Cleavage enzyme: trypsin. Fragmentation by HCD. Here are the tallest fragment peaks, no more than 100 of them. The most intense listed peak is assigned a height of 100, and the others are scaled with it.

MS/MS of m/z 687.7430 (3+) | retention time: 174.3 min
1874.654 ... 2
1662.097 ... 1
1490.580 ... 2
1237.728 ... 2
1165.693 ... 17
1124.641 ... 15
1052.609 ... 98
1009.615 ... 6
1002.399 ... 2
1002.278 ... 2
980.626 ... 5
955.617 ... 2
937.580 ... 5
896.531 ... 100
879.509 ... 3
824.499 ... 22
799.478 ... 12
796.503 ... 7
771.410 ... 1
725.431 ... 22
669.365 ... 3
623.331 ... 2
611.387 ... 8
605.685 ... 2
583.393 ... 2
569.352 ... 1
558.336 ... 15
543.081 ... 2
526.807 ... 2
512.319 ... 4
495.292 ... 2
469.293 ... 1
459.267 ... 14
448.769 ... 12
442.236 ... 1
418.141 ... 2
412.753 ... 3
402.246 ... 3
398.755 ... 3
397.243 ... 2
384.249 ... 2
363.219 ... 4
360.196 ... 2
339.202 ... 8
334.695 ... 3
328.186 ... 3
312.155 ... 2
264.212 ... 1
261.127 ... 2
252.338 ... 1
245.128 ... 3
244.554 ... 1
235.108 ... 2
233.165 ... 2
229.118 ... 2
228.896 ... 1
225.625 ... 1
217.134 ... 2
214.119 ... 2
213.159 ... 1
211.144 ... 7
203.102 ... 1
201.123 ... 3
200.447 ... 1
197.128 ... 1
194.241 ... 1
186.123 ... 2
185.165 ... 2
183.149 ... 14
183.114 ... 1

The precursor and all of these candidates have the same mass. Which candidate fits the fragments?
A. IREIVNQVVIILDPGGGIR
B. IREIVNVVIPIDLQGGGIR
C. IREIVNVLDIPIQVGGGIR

Answer C: IREIVNVLDIPIQVGGGIR. Matching the b and y ions to the spectrum gives 7 for A, 10 for B and 20 for C.

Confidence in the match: 99%
What each peak is: {"y9": 896.531, "b9": 1052.609, "b7": 824.499, "b6": 725.431, "b10": 1165.693, "y6": 558.336, "y11": 1124.641, "y5": 459.267, "int. IP-CO": 183.149, "y8": 799.478, "y9^2": 448.769, "int. PIQ": 339.202, "b5": 611.387, "a7": 796.503, "int. IP": 211.144, "y10": 1009.615, "b8": 937.580, "b4": 512.319, "b6^2": 363.219, "y9-NH3": 879.509, "b7^2": 412.753, "y7-NH3": 669.365, "int. LD-CO": 201.123, "int. VLD": 328.186, "y4": 402.246, "y12": 1237.728, "a5": 583.393, "b9^2": 526.807, "int. VN-CO": 186.123, "int. VN": 214.119, "int. IV-CO": 185.165, "int. LD": 229.118, "b4-NH3": 495.292, "int. IV": 213.159, "b8^2": 469.293}